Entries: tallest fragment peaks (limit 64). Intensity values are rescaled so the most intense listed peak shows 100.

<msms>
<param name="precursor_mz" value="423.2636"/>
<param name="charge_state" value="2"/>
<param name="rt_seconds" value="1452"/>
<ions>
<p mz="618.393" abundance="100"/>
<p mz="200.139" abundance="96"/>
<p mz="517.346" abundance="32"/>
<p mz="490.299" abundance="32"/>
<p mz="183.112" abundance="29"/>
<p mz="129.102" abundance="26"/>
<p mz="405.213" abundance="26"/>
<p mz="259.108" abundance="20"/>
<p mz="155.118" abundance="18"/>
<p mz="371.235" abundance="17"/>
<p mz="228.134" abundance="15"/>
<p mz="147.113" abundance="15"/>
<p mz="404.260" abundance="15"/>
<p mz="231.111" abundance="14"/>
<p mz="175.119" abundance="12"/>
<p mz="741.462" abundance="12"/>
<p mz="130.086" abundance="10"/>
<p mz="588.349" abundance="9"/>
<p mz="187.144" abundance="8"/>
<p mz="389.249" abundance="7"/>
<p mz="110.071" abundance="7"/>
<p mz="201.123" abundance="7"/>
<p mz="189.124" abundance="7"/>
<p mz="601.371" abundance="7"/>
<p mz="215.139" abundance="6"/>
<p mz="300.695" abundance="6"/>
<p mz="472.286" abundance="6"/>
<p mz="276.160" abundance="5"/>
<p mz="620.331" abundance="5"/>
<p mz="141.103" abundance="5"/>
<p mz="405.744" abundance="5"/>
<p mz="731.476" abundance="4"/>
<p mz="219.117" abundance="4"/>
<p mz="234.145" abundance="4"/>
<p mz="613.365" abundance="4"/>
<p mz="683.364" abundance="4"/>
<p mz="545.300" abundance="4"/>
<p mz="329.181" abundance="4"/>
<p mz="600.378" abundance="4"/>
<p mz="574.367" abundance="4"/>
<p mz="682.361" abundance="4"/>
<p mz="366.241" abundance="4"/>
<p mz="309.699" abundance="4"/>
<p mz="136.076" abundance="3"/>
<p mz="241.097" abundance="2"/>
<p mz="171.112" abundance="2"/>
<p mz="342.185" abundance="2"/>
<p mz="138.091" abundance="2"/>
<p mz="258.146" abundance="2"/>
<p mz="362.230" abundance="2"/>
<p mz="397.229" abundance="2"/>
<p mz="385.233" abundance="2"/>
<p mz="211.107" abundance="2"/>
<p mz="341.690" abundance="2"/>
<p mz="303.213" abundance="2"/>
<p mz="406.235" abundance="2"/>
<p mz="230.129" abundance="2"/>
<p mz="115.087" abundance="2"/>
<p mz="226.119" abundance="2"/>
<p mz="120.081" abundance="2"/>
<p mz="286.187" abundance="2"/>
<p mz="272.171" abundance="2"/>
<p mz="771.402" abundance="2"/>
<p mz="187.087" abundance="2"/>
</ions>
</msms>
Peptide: NLTLTRK (99%)
Modifications: none
Share of listed intensity explained: 54%
Protein match: Cytosolic 10-formyltetrahydrofolate dehydrogenase (ALDH1L1, O75891)
Residues: 555-561
Protein's organism: Homo sapiens
Observed mass: 844.513 Da
Peak assignments:
  618.393 y5
  200.139 a2
  517.346 y4
  129.102 y1-H2O
  228.134 b2
  147.113 y1
  404.260 y3
  130.086 y1-NH3
  187.144 internal LT-CO
  601.371 y5-NH3
  215.139 internal LT
  300.695 y5-H2O++
  472.286 internal TLTR
  731.476 y6
  329.181 b3
  600.378 y5-H2O
  366.241 y6++
  309.699 y5++
  211.107 b2-NH3
  303.213 y2
  286.187 y2-NH3

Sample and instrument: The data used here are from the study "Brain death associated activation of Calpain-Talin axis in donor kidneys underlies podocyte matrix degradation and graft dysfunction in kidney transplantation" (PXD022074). Taxonomy: Homo sapiens. The study asks whether proteolytic degradation of podocyte cytoskeletal proteins in kidneys donated after brain death relates to post-transplant graft dysfunction. Pooled donor kidney biopsies from suboptimal and good outcome groups were separated by SDS-PAGE, and gel lanes were cut into slices for protein topography and migration analysis (PROTOMAP). Each pool was run in two aliquot lanes. The sample: run type: fraction series; material: kidney cortex biopsy, pooled; fraction: gel slice 08. Digested with trypsin. The spectra were recorded on Q Exactive HF.